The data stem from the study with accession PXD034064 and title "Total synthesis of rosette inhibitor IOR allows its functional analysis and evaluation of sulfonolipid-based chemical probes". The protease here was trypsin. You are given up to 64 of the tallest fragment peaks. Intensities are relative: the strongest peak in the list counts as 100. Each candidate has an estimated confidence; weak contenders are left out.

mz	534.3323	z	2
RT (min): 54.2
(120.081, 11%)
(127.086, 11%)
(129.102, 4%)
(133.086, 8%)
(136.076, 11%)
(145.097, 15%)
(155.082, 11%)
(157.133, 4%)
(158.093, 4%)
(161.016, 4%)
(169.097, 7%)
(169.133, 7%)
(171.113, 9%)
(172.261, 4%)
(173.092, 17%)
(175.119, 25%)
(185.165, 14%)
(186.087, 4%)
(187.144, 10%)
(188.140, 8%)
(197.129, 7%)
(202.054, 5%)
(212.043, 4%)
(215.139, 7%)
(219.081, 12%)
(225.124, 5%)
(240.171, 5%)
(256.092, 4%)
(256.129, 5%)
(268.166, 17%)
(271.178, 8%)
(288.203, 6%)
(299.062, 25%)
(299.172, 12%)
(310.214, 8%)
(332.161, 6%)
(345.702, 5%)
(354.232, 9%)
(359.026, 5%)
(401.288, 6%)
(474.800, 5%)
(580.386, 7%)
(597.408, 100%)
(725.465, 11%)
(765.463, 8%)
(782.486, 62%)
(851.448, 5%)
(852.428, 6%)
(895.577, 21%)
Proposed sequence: ATLGQPVLIR - secure, 99%
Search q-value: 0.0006 | Protein's organism: Salpingoeca rosetta
What each peak is:
145.097  a2+
155.082  b2-H2O+
158.093  y1-NH3+
169.133  int PV-CO
171.113  int LG
173.092  b2+
175.119  y1+
186.087  int GQ
187.144  int TL-CO
197.129  int PV
215.139  int TL
268.166  b3-H2O+
271.178  y2-NH3+
288.203  y2+
299.172  int LGQ
310.214  int PVL
401.288  y3+
580.386  y5-NH3+
597.408  y5+
725.465  y6+
765.463  y7-NH3+
782.486  y7+
895.577  y8+